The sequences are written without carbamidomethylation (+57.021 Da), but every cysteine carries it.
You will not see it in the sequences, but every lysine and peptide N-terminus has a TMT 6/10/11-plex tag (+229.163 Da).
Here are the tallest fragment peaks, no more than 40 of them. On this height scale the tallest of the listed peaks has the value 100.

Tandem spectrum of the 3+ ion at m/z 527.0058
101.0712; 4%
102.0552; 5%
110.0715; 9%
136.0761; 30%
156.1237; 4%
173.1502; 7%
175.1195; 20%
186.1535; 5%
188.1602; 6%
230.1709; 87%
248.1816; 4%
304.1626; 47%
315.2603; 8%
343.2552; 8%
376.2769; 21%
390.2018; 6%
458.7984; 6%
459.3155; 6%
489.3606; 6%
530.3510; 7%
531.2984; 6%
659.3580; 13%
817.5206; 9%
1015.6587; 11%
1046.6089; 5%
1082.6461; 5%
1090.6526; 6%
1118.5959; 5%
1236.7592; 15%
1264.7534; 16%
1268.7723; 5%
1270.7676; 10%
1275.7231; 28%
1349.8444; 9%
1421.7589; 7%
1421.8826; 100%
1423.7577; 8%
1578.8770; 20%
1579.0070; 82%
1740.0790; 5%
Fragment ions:
102.0552 → imm(E)
230.1709 → intact tag
315.2603 → a1
343.2552 → b1
376.2769 → y1
489.3606 → y2
1090.6526 → b6
1236.7592 → y7
1579.0070 → precursor
Best match: ISSSKELK
Confidence: 0.90
Close rivals: nothing close
Precursor mass error: -0.3 ppm | Bond coverage: 3 of 7 | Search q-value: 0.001 | Source protein: Biorientation of chromosomes in cell division protein 1-like 1 (BOD1L1, Q8NFC6) | Position in protein: 612-619 | Precursor neutral mass: 1577.996 Da | Stretches of unproven order: S2-E6

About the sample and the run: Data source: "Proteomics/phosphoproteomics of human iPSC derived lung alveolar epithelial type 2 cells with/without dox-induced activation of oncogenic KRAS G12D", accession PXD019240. The sample comes from Homo sapiens. The sample: strain: iPSC line with NKX2-1 GFP and SFTPC tdTomato reporters; material: iPSC-derived alveolar epithelial type 2 cells; genotype: doxycycline-inducible KRAS G12D in AAVS1; extract: whole proteome; tmt mix: doxycycline vs vehicle. Proteins were digested with trypsin. Spectrometer: Q Exactive HF-X. Where isotope peaks gave a fragment's charge, it was converted to its singly charged m/z.